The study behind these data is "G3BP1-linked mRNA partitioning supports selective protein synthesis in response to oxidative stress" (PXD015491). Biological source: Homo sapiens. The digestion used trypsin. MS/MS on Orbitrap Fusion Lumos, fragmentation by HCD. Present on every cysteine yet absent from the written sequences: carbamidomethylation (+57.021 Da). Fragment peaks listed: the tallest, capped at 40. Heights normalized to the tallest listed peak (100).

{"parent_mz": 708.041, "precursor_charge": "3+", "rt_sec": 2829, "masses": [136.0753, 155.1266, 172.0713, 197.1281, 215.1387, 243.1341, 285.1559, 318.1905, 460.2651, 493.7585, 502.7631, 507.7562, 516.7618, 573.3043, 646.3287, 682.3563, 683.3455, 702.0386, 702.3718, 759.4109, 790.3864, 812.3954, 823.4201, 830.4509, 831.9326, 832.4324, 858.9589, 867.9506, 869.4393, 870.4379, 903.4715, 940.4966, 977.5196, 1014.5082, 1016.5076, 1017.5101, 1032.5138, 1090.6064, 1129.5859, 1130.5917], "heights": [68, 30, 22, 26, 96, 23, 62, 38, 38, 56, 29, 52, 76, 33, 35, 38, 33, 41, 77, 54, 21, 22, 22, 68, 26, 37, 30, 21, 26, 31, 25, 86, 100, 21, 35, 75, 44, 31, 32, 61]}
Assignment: ELYER[Label:13C(6)15N(4)]PPHLFAIADAAYK[Label:13C(6)15N(2)]
P(correct): 99%
Modified residues: a heavy SILAC label on R5 and a heavy SILAC label on K18 | Cleavages seen: 10 of 17 | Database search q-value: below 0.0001 | Measured neutral mass: 2121.101 Da | Stretches of unproven order: E1-L2, E4-H8, A13-D14
Explained peaks:
m/z 136.0753: immonium Y
m/z 155.1266: y1
m/z 215.1387: a2
m/z 243.1341: b2
m/z 318.1905: y2
m/z 460.2651: y4
m/z 507.7562: b8-18^2+
m/z 516.7618: b8^2+
m/z 573.3043: b9^2+
m/z 646.3287: y6
m/z 682.3563: b11^2+
m/z 683.3455: b5-18
m/z 702.0386: parent-18^3+
m/z 702.3718: parent-17^3+
m/z 759.4109: y7
m/z 823.4201: b14-17^2+
m/z 830.4509: y8
m/z 831.9326: b14^2+
m/z 832.4324: b14^2+ 13C
m/z 858.9589: y15^2+
m/z 940.4966: y16^2+
m/z 977.5196: y9
m/z 1014.5082: b8-18
m/z 1032.5138: b8
m/z 1090.6064: y10